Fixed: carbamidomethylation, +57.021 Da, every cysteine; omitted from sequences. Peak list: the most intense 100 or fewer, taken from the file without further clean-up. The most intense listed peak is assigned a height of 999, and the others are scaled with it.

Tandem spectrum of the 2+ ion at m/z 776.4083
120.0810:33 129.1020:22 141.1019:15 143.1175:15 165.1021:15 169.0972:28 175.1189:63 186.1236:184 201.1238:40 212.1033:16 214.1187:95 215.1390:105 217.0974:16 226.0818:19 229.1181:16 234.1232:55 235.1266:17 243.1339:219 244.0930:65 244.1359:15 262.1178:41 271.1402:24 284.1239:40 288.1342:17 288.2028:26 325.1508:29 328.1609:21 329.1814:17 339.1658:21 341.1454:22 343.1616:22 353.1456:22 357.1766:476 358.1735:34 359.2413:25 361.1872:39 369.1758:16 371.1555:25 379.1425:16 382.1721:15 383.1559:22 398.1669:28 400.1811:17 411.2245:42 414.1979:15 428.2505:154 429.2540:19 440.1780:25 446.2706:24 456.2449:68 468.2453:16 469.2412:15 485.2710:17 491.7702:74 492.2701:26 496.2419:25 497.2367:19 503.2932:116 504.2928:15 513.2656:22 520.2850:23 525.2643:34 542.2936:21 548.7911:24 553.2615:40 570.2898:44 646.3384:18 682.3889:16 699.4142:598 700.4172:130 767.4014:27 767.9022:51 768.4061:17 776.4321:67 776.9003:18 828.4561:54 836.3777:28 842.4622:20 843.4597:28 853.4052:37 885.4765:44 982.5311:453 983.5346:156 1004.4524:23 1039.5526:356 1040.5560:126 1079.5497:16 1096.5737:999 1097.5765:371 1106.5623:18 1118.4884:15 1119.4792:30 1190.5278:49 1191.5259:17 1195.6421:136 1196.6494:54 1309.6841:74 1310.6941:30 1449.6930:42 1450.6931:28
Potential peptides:
#1 LENVGGPGEPVGSAIR: very strong, 99%
Molecular formula: C66H110N20O23 | Calculated mass: 1550.8053 Da | Intensity explained: 85% | Cleavages seen: 13 of 15 | Stretches of unproven order: L1-E2, P10-V11
Labelled peaks:
mz,ion
175.12,y1
186.12,internal-NV-28
212.10,internal-GGP
214.12,internal-NV
215.14,a2
226.08,internal-EN-18
243.13,b2
244.09,internal-EN
244.14,b2 M+1
271.14,internal-NVG
284.12,internal-PGE
288.20,y2
325.15,internal-ENV-18
328.16,internal-NVGG
329.18,a3
339.17,b3-18
341.15,internal-GPGE
343.16,internal-ENV
357.18,b3
359.24,y3
400.18,internal-ENVG
428.25,a4
429.25,a4 M+1
446.27,y4
456.24,b4
485.27,a5
491.77,y10^2+
492.27,y10^2+ M+1
496.24,b5-17
503.29,y5
504.29,y5 M+1
513.27,b5
520.29,y11^2+
542.29,a6
548.79,y12^2+
553.26,b6-17
570.29,b6
646.34,y14-18^2+
682.39,y7-17
699.41,y7
700.42,y7 M+1
767.40,prec-18^2+
767.90,prec-17^2+
768.41,prec-17^2+ M+1
828.46,y8
836.38,b9-17
853.41,b9
885.48,y9
982.53,y10
983.53,y10 M+1
1039.55,y11
1040.56,y11 M+1
1079.55,y12-17
1096.57,y12
1097.58,y12 M+1
1195.64,y13
1196.65,y13 M+1
1309.68,y14
1310.69,y14 M+1

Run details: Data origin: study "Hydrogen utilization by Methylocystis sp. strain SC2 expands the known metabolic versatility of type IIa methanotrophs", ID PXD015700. This one is from Methylocystis hydrogenophila. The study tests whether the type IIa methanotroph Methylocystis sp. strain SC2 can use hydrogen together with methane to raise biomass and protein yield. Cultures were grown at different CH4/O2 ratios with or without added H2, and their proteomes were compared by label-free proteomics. The sample: strain: SC2; material: cells. Enzyme used for proteolysis: trypsin. The instrument used was Q Exactive.